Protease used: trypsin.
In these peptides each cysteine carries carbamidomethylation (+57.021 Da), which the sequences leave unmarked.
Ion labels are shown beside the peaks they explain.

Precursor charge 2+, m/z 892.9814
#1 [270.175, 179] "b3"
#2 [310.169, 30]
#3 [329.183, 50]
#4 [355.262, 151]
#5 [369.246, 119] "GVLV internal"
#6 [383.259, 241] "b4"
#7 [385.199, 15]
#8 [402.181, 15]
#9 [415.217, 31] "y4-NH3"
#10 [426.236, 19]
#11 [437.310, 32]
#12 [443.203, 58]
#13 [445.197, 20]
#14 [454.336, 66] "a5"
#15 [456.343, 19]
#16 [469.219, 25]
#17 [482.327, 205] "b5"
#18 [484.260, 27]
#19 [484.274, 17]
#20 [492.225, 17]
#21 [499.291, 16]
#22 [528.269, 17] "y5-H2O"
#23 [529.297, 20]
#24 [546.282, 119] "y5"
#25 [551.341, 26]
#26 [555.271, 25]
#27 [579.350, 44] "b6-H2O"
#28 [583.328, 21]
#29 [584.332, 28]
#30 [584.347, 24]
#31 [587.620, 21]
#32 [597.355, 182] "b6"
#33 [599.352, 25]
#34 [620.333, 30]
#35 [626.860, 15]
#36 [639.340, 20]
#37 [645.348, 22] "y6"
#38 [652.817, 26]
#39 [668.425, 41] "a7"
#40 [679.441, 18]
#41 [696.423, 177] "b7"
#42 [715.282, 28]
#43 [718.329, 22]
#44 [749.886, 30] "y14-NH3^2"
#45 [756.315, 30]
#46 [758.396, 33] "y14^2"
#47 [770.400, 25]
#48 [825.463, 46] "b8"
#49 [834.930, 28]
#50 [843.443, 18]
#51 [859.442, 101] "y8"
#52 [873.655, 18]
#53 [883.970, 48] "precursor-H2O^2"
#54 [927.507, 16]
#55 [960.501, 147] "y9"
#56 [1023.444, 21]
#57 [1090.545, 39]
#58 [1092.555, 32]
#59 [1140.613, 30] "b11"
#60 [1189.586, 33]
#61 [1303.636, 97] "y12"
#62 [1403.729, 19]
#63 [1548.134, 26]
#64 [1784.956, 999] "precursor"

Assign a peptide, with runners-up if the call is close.
  IGVLVDVETDVVNDAVK, probability 99%

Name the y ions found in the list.
y5, y6, y8, y9, y12 and y14.

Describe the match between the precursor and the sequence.
The calculated m/z comes out at 892.9856, for an error of -4.8 ppm.

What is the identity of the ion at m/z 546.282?
The ion at m/z 546.282 is y5, corresponding to the last 5 residues (NDAVK), charge 1+.

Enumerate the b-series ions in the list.
b3, b4, b5, b6, b7, b8 and b11.